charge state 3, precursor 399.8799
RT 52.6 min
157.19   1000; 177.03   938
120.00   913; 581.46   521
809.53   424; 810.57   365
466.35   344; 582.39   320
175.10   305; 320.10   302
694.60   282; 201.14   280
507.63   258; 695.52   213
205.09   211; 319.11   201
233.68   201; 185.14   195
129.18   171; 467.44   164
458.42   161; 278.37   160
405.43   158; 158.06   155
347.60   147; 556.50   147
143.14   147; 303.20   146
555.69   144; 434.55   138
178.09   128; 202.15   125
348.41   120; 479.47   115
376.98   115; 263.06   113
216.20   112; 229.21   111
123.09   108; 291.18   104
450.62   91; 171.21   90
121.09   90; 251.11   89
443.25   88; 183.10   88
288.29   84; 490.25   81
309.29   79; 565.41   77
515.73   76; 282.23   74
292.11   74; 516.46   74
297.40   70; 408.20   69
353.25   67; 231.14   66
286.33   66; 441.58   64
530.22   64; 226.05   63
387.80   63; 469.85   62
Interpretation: ALGFDIDYKR
Chance of being right: 99%
Modified residues: none; Intensity explained: 41%; Cleavages seen: 7 of 9; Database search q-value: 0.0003; Neutral mass: 1196.618 Da
Fragment matches: 120.00 [immonium F], 157.19 [a2 or y1-H2O], 175.10 [y1], 185.14 [b2], 233.68 [y3^2+], 286.33 [y2-NH3], 303.20 [y2], 309.29 [b6^2+], 405.43 [y6^2+], 466.35 [y3], 469.85 [y7-H2O^2+], 507.63 [y8^2+], 581.46 [y4], 694.60 [y5], 809.53 [y6]

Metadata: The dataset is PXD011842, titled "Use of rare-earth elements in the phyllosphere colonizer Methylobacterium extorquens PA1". Organism of origin: Methylorubrum extorquens PA1. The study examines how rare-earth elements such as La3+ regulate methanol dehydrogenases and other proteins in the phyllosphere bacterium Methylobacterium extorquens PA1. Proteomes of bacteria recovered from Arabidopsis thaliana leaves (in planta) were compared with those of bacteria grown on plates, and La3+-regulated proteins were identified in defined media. Experimental condition: strain: PA1; material: bacterial cells. Digested with trypsin. Which instrument and fragmentation? Orbitrap Fusion and HCD. Expect fragment mass errors of up to 0.5 m/z.